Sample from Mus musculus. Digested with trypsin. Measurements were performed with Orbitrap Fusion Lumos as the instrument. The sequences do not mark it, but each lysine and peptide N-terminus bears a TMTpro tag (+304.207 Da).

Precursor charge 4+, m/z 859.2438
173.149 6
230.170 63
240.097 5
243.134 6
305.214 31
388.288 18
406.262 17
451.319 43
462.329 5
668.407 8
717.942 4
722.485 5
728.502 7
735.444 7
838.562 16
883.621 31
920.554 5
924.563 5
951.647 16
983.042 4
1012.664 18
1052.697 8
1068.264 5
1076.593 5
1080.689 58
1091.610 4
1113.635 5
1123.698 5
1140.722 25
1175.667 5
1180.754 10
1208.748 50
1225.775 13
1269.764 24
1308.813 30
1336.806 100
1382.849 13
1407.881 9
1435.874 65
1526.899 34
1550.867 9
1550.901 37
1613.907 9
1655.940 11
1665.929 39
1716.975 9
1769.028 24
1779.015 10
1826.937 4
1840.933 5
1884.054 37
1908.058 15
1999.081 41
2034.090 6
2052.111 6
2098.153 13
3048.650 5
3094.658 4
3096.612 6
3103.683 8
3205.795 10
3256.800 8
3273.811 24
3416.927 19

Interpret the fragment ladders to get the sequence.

The 4+ precursor ion, m/z 859.2438, has neutral mass 3432.946 Da.

y ladder from the C-terminus, baseline water + proton = 19.018:
y1 451.319: +432.301 = K(+304.21)
y2 883.621: +432.302 = K(+304.21)
y3 1012.664: +129.043 = E
y4 1140.722: +128.058 = Q
y5 1269.764: +129.042 = E
y6 1382.849: +113.085 = L/I
y8 1526.899: +144.050 = a gap, perhaps G + S
y9 1655.940: +129.041 = E
y10 1769.028: +113.088 = L/I
y11 1884.054: +115.026 = D
y12 1999.081: +115.027 = D
y13 2098.153: +99.072 = V
Subtract the last y ion from the whole peptide (MH+): 1335.80 = unidentified residues

From a start of one proton (1.007), the b ions read from the N-terminal end:
b1 406.262: +405.255 = T with the terminal +304.21
b2 838.562: +432.300 = K(+304.21)
b3 951.647: +113.085 = L/I
b4 1080.689: +129.042 = E
b5 1208.748: +128.059 = Q
b6 1336.806: +128.058 = Q
b7 1435.874: +99.068 = V
b8 1550.901: +115.027 = D
b9 1665.929: +115.028 = D
b10 1779.015: +113.086 = L/I
b11 1908.058: +129.043 = E
b13 2052.111: +144.053 = a gap, perhaps G + S

Reading, N- to C-terminus: TKLEQQVDDLE<144.053>LEQEKK (unresolved stretches are given as masses). Any L could be I.

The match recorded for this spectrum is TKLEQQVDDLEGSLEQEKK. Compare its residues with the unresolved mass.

Gap 144.053 -> GS (144.053)
The whole peptide comes to 3432.946 Da, against 3432.946 measured.

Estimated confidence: very strong, 99%
Peak labels: [(1336.806, "b6"), (1435.874, "b7"), (1080.689, "b4"), (1208.748, "b5"), (451.319, "y1"), (1999.081, "y12"), (1665.929, "b9"), (1550.901, "b8"), (1884.054, "y11"), (1526.899, "y8"), (883.621, "y2"), (305.214, "intact tag"), (1308.813, "a6"), (1140.722, "y4"), (1769.028, "y10"), (1269.764, "y5"), (1012.664, "y3"), (406.262, "b1"), (838.562, "b2"), (951.647, "b3"), (1908.058, "b11"), (2098.153, "y13"), (1382.849, "y6"), (1655.940, "y9"), (1180.754, "a5"), (1779.015, "b10"), (1407.881, "a7"), (1052.697, "a4"), (735.444, "y7++"), (2052.111, "b13"), (2034.090, "b13-H2O"), (243.134, "internal LE"), (1123.698, "y4-NH3"), (983.042, "b12++")]